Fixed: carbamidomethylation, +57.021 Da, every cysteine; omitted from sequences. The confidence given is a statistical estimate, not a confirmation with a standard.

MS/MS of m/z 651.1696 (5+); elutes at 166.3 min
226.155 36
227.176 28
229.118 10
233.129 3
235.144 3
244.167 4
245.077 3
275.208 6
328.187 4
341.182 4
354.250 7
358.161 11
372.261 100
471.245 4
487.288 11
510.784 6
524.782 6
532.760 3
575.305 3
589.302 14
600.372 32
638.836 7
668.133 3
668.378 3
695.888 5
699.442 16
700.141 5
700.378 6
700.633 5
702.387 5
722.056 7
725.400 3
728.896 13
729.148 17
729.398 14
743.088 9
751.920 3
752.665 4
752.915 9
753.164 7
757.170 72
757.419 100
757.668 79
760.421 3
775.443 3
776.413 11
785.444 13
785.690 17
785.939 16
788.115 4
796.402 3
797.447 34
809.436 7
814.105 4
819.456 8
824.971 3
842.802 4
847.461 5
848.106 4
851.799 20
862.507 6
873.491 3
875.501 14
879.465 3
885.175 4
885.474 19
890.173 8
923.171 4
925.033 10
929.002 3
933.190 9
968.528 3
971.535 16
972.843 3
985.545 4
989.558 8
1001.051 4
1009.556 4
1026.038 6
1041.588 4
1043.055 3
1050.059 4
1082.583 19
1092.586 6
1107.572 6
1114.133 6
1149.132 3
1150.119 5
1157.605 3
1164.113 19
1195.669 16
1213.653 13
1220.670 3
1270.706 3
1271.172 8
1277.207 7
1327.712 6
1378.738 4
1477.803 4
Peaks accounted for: 275.208 y2, 372.261 y3, 487.288 y4, 600.372 y5, 699.442 y6, 862.507 y7, 775.443 y13 2+, 824.971 y14 2+, 875.501 y15 2+, 925.033 y16 2+, 989.558 y17 2+, 819.456 y21 3+, 890.173 y23 3+, 933.190 y24 3+, 971.535 y25 3+, 227.176 b2, 702.387 b12 2+, 751.920 b13 2+, 1114.133 b20 2+, 743.088 b20 3+, 1195.669 b21 2+, 797.447 b21 3+, 1277.207 b22 2+, 851.799 b22 3+, 354.250 y3-H2O, 235.144 y4-H2O 2+, 328.187 internal VLD, 341.182 internal DPK, 358.161 internal LDE, 471.245 internal ILDE
Best hit: IILDELVQRGHEVTVLRPSAYYVLDPKK
Estimated probability: 99%
Next best: none close
Modified residues: none
Matched intensity: 37%
Bonds covered: 17 of 27
Neutral mass: 3250.812 Da
Residues the ladder does not order: L6-V7, Q8-H11, L16-A20

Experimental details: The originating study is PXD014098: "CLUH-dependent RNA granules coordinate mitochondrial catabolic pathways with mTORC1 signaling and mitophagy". Sample: Mus musculus. Sample details: material: primary hepatocytes; genotype: liver-specific Cluh knockout. Digestion was done with trypsin. The instrument in this experiment was Q Exactive; ions were fragmented by HCD.